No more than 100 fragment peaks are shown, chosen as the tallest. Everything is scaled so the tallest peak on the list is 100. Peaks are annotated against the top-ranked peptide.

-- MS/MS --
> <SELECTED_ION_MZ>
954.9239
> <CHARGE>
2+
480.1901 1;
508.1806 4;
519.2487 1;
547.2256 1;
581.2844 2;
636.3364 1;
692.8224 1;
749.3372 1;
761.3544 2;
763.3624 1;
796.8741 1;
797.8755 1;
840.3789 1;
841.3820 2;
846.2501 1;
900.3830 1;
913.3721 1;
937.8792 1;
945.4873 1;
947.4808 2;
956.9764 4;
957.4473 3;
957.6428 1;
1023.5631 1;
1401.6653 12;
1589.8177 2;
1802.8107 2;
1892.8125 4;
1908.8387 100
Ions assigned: 547.2256 (y4) | 761.3544 (y5) | 1401.6653 (y11) | 508.1806 (b4) | 692.8224 (y11-NH3(2+)) | 900.3830 (b8-H2O) | 480.1901 (a4) | 1908.8387 (parent)
Candidate: AC[Carbamidomethyl]FEPANQMVK[hydroxyisobutyryl]C[Carbamidomethyl]DPR [toss-up, 40%]

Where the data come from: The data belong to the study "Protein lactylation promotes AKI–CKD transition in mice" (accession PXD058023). The sample originates from Mus musculus. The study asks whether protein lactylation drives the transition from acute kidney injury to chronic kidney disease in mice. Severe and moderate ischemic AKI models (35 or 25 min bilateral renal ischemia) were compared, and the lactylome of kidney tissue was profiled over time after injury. The sample: material: kidney. Digestion of the proteins employed trypsin. Acquired on timsTOF Pro. These are deconvoluted peaks, so an ion of higher charge, the precursor included, can appear at its 1+ m/z.